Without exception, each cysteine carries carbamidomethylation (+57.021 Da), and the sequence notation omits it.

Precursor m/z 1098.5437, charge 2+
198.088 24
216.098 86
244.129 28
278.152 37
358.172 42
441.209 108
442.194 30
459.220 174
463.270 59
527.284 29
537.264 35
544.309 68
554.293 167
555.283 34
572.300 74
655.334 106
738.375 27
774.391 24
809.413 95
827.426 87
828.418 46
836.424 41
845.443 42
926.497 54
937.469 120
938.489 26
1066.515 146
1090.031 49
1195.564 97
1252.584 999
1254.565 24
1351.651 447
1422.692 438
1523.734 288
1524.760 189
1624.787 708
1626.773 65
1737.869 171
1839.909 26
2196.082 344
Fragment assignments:
| m/z | ion |
|---|---|
| 278.152 | y2 |
| 463.270 | y4 |
| 836.424 | y8 |
| 937.469 | y9 |
| 1066.515 | y10 |
| 1195.564 | y11 |
| 1252.584 | y12 |
| 1351.651 | y13 |
| 1422.692 | y14 |
| 1523.734 | y15 |
| 1624.787 | y16 |
| 1737.869 | y17 |
| 244.129 | b3 |
| 358.172 | b4 |
| 459.220 | b5 |
| 572.300 | b6 |
| 774.391 | b8 |
| 845.443 | b9 |
| 441.209 | b5-H2O |
| 442.194 | b5-NH3 |
| 554.293 | b6-H2O |
| 555.283 | b6-NH3 |
| 655.334 | b7-H2O |
| 827.426 | b9-H2O |
| 828.418 | b9-NH3 |
| 926.497 | b10-H2O |
| 544.309 | a6 |
| 1090.031 | precursor-NH3^2 |
| 2196.082 | precursor |
| 198.088 | internal-NT-H2O |
| 216.098 | internal-NT |
Peptide call: SGVNTLTTAVGEETGTNTGKMK (very high)
PTMs: none; Chemical formula: C89H154N26O36S; Monoisotopic mass: 2195.0740 Da; Error: -0.5 ppm; Share of listed intensity explained: 91%; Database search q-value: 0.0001; Protein's organism: Nitrososphaera viennensis; Neutral mass: 2195.073 Da

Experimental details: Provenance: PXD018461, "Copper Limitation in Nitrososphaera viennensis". The sample was obtained from Nitrososphaera viennensis EN76. The peptides come from proteins digested with trypsin. The peptides were measured on Q Exactive Plus. The software merged each recognised isotope cluster into one peak at charge 1.